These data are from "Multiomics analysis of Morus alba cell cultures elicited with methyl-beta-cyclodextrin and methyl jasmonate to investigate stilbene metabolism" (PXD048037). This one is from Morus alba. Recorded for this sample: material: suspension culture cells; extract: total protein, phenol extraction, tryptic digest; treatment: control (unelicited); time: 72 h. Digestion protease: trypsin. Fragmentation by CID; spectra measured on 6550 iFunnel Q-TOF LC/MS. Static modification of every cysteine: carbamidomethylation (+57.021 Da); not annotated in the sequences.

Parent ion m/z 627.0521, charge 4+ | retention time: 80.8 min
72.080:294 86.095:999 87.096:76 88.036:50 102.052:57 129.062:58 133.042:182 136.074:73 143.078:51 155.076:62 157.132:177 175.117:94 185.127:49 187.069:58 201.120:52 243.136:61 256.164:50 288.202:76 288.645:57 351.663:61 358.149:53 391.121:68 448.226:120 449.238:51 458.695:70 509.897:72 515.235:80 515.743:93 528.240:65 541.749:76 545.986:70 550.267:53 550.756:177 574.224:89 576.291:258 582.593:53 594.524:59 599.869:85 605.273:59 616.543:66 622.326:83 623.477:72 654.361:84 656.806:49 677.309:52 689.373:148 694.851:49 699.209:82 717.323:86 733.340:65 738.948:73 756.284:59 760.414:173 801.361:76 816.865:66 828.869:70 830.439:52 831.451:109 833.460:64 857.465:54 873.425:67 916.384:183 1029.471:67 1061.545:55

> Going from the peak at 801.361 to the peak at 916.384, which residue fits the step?
The peaks are 115.023 apart, matching aspartate (D) with residue mass 115.027.

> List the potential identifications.
DTHGYVGADLAALCTEAALQCIR (0.99)

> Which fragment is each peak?
86.095 -> imm L/I | 72.080 -> imm V | 576.291 -> y(4) | 916.384 -> b(9) | 133.042 -> imm C(cam) | 157.132 -> internal LA-CO | 550.756 -> b(11)++ | 760.414 -> y(6) | 689.373 -> y(5) | 448.226 -> y(3) | 831.451 -> y(7) | 175.117 -> y(1) | 574.224 -> b(5) | 515.235 -> b(10)++ | 288.202 -> y(2) | 541.749 -> b(11)-H2O++ | 801.361 -> b(8) | 136.074 -> imm Y | 458.695 -> b(9)++ | 828.869 -> b(16)-H2O++ | 1029.471 -> b(10) | 187.069 -> internal AD | 288.645 -> y(4)++ | 1061.545 -> y(9) | 358.149 -> internal HGY | 256.164 -> internal LAA | 185.127 -> internal LA